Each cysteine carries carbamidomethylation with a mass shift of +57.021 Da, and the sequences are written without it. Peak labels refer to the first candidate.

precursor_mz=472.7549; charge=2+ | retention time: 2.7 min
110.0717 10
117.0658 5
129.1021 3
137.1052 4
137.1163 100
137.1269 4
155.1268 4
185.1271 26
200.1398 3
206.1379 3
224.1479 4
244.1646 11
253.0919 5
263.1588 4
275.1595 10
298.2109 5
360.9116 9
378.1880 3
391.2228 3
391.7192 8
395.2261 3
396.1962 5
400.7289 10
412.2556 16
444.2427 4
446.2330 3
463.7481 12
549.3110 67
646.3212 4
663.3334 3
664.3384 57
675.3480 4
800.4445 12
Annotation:
| m/z | ion |
|---|---|
| 185.1271 | y1 |
| 298.2109 | y2 |
| 412.2556 | y3 |
| 549.3110 | y4 |
| 275.1595 | y4²⁺ |
| 664.3384 | y5 |
| 800.4445 | y6 |
| 400.7289 | y6²⁺ |
| 444.2427 | y7²⁺ |
| 396.1962 | b4 |
| 395.2261 | y3-NH3 |
| 391.7192 | y6-H2O²⁺ |
| 263.1588 | b3-H2O |
| 378.1880 | b4-H2O |
| 117.0658 | a2 |
| 463.7481 | prec-H2O²⁺ |
| 206.1379 | internal SK[+8.0142]-H2O |
| 224.1479 | internal SK[+8.0142] |
| 253.0919 | internal DH |
| 110.0717 | H immonium |
Leading candidate: GSK[+8.0142]DHNIR[+10.0083]
Estimated confidence: 99%
PTMs: a heavy SILAC label on K3 and a heavy SILAC label on R8
Mass error: -0.2 ppm
Explained intensity: 64%
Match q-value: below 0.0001
Protein match: DNA-dependent protein kinase catalytic subunit (PRKDC, P78527)
Location: 4083-4090
Species: Homo sapiens

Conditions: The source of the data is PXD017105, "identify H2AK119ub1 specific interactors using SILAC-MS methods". organism=Homo sapiens. Sample conditions: strain: HEK293T; material: nuclear extract pull-down; extract: mononucleosome pull-down, in-gel digest; bait: H2AK119ub1 mononucleosome and unmodified H2A mononucleosome mixed. Enzyme: trypsin. Instrument: Q Exactive; fragmentation: HCD.